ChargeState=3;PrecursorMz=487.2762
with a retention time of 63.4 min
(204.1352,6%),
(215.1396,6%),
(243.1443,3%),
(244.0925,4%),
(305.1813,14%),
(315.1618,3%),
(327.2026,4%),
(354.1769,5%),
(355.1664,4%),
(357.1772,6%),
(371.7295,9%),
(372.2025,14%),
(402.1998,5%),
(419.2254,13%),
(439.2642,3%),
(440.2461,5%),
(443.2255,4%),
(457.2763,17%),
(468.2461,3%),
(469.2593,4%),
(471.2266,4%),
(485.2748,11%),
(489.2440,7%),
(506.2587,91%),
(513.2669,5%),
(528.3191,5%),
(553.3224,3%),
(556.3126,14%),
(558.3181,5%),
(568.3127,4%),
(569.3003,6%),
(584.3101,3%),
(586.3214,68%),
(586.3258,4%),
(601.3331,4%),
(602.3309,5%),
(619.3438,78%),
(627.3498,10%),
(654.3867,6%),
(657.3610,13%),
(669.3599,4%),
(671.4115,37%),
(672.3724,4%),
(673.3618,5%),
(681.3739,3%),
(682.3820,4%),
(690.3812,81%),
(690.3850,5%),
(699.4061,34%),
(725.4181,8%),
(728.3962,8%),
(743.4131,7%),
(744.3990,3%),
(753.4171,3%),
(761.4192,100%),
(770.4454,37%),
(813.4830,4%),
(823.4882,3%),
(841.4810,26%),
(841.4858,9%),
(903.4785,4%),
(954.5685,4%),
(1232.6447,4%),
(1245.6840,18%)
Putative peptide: TIKNEIAALSNTGK
Confidence: very strong
Alternative assignments: none found
Molecular formula: C62H110N18O22
Calculated monoisotopic mass: 1458.8042 Da
Error: +1.8 ppm
Explained intensity: 80%
Bonds covered: 11 of 13
Identified fragments: y2 204.1352, b2 215.1396, KN internal 243.1443, NE internal 244.0925, y3 305.1813, NEI internal 357.1772, y4-NH3 402.1998, y4 419.2254, b4-H2O 439.2642, b4 457.2763, IKNE internal 485.2748, y5 506.2587, b5-H2O 568.3127, b5-NH3 569.3003, b5 586.3214, y6-H2O 601.3331, y6 619.3438, b13^2 657.3610, a6 671.4115, y7-H2O 672.3724, b6-NH3 682.3820, y7 690.3812, b6 699.4061, y8-H2O 743.4131, b7-NH3 753.4171, y8 761.4192, b7 770.4454, a8 813.4830, b8 841.4810, b9 954.5685, y12 1245.6840

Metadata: Source species: Xenopus laevis. The protease here was trypsin. The experiment used TripleTOF 4600 as its mass spectrometer.